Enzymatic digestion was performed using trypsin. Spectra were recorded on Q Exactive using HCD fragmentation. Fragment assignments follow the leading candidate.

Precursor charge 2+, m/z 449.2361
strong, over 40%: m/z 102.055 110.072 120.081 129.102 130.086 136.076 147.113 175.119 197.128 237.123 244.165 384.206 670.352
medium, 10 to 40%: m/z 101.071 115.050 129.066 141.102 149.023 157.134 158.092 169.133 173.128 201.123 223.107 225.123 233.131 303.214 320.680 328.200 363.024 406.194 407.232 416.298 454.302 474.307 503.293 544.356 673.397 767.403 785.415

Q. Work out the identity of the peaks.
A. y1 147.113, y2 244.165, y4 454.302, b2 115.050, y1-H2O 129.102, y1-NH3 130.086

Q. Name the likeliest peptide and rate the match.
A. GGDDVPLPK
Estimated confidence: good, 85%
Close rivals: EQADPLPK (speculative, 15%)

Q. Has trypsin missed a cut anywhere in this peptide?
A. There are none.

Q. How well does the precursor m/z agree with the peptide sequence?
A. A theoretical m/z of 449.2374 puts the error at -3.0 ppm.